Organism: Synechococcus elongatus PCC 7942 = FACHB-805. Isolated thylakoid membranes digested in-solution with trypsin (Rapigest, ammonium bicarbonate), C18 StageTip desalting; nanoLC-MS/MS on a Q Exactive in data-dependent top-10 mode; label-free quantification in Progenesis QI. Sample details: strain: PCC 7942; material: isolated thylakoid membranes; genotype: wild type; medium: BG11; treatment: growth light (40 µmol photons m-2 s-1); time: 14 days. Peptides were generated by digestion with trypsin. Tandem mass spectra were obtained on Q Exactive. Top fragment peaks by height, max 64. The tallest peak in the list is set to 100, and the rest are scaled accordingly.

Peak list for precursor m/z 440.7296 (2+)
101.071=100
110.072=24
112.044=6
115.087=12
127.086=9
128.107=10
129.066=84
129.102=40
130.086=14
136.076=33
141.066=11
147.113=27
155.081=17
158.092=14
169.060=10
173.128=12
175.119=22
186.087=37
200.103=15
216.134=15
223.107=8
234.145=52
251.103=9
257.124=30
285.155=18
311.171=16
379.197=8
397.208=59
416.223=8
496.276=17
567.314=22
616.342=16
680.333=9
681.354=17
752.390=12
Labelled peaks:
ion	m/z
y1	147.113
y2	234.145
y3	397.208
y4	496.276
y5	567.314
y6	681.354
y7	752.390
b2	129.066
b3	200.103
y1-H2O	129.102
y1-NH3	130.086
y2-H2O	216.134
y3-H2O	379.197
a2	101.071
AN-CO internal	158.092
AN internal	186.087
YS-CO internal	223.107
YS internal	251.103
AAN internal	257.124
NAV internal	285.155
imm Y	136.076
Potential peptides:
  GAANAVYSK 0.99
Theoretical neutral mass: 879.4450 Da; Share of listed intensity explained: 78%; Bond coverage: 7 of 8; Measured neutral mass: 879.445 Da; Cleavage: one end was not made by the enzyme; Order taken from the database: G1-A2